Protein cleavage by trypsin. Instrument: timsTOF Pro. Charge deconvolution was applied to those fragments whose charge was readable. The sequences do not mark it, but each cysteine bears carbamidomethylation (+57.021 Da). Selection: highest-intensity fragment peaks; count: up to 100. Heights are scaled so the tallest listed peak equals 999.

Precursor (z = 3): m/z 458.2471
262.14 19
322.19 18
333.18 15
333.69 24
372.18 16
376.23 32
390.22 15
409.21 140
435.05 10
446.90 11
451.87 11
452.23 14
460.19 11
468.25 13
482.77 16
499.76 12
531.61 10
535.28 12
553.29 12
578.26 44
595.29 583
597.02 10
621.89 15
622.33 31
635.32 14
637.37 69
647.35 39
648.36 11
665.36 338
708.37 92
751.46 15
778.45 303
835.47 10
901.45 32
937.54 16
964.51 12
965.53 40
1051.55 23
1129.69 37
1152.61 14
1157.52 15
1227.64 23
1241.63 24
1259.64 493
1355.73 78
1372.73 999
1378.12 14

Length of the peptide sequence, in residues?
10 residues.

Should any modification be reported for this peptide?
Yes, the peptide bears hydroxyisobutyrylation on K5.

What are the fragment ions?
y2 at 262.14, b3 at 322.19, y3 at 409.21, b7^2+ at 482.77, y4-NH3 at 578.26, y4 at 595.29, a5 at 637.37, b5-H2O at 647.35, b5 at 665.36, y5 at 708.37, b6 at 778.45, y7 at 1051.55, y9-H2O at 1241.63, y9 at 1259.64, parent at 1372.73

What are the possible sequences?
- LAHEK[hydroxyisobutyryl]IWFDK [0.90]